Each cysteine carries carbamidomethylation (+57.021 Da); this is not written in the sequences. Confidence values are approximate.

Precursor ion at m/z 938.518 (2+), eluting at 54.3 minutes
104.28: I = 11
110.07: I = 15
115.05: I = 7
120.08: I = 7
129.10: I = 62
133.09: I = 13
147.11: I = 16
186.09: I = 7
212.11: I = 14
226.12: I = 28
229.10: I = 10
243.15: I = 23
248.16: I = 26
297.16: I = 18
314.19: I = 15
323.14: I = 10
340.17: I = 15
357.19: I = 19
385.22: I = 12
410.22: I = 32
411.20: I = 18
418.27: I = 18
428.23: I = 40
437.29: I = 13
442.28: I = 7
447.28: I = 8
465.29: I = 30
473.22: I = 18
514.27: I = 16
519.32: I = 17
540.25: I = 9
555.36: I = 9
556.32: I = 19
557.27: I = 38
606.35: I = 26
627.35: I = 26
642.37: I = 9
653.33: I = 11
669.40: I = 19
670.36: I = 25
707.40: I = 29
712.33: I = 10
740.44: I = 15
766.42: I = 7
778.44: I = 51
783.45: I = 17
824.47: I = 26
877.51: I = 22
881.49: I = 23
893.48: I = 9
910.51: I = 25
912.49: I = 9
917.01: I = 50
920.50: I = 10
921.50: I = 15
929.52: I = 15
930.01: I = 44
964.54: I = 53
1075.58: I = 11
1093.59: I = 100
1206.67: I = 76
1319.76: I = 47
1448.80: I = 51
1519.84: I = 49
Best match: (+43.01)-ANKAELIESVATSTGLTK
Est. probability: 90%
Runners-up: none in contention
Chemical formula: C79H138N22O30
Monoisotopic mass: 1874.9949 Da
Intensity explained: 71%
Backbone bonds with an ion: 16 of 17
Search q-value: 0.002
Observed mass: 1875.021 Da
Interpreted peaks:
115.05 → b1
129.10 → y1-H2O
147.11 → y1
229.10 → b2
243.15 → internal-NK
248.16 → y2
314.19 → internal-NKA
340.17 → b3-NH3
357.19 → b3
410.22 → b4-H2O
411.20 → b4-NH3
418.27 → y4
428.23 → b4
519.32 → y5
540.25 → b5-NH3
557.27 → b5
606.35 → y6
642.37 → a6
653.33 → b6-NH3
670.36 → b6
707.40 → y7
766.42 → b7-NH3
778.44 → y8
783.45 → b7
824.47 → y16 2+
877.51 → y9
881.49 → y17 2+
912.49 → b8
929.52 → p-H2O 2+
930.01 → p-NH3 2+
964.54 → y10
1075.58 → y11-H2O
1093.59 → y11
1206.67 → y12
1319.76 → y13
1448.80 → y14
1519.84 → y15

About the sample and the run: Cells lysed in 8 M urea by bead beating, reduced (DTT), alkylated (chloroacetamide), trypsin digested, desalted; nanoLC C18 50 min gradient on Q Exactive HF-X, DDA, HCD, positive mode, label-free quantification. Experimental condition: material: bacterial cells; medium: meat simulation medium; time: exponential growth phase. Digestion: trypsin. Precursors were fragmented using HCD; instrument: Q Exactive HF-X.